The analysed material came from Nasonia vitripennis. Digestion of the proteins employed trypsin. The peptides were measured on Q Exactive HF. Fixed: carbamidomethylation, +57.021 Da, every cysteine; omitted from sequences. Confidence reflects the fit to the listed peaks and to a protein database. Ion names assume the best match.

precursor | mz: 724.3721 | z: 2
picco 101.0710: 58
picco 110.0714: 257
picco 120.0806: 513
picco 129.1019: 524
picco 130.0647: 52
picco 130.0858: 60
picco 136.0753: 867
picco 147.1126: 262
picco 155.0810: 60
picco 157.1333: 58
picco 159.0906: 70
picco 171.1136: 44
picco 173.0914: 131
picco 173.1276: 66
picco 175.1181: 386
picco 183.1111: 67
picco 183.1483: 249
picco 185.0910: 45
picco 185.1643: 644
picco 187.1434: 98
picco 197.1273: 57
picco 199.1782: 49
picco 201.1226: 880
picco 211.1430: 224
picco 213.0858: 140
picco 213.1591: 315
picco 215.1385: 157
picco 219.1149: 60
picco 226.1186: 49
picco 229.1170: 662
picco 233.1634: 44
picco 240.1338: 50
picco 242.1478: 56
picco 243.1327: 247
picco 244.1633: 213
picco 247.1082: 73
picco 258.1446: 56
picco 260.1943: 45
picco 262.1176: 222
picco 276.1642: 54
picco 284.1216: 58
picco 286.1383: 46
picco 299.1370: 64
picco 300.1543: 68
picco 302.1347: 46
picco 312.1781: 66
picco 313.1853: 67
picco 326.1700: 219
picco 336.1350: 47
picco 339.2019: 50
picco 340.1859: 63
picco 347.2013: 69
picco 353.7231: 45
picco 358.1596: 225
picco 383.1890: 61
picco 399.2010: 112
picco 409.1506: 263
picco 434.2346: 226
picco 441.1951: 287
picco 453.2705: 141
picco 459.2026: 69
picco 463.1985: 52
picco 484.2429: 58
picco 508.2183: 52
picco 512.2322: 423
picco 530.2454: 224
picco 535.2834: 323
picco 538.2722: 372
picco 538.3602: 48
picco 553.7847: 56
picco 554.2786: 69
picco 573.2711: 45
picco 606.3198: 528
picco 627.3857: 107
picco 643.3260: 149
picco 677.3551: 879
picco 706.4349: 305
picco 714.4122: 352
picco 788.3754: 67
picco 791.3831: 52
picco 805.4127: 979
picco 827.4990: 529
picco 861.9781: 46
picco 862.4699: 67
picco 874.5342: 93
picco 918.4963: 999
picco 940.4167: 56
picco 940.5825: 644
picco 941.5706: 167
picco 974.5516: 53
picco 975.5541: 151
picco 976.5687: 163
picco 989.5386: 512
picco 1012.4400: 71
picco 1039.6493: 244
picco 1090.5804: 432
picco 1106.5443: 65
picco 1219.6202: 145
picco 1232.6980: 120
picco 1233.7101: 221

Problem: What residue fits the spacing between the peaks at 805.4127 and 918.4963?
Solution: Here the gap is 113.0836, a match for leucine or isoleucine (L/I) with its residue mass of 113.0841.

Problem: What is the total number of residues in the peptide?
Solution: It contains 14 residues.

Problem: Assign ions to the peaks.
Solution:
- imm Q, 101.0710
- TA-18 internal, 155.0810
- TA internal, 173.0914
- y1, 175.1181
- a2, 201.1226
- LE-28 internal, 215.1385
- b2, 229.1170
- LQ internal, 242.1478
- LE internal, 243.1327
- y2, 276.1642
- ETA-18 internal, 284.1216
- ETA internal, 302.1347
- ALQ internal, 313.1853
- y3, 347.2013
- b3, 358.1596
- y4, 434.2346
- b4-18, 441.1951
- b4, 459.2026
- b5-18, 512.2322
- b5, 530.2454
- y5, 535.2834
- y6, 606.3198
- b6, 643.3260
- y7, 677.3551
- y8, 805.4127
- y9, 918.4963
- y10, 989.5386
- y11, 1090.5804
- y12, 1219.6202

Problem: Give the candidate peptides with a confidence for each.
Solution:
- DLETALQAATSATR [99%]

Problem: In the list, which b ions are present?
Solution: b2, b3, b4, b5 and b6.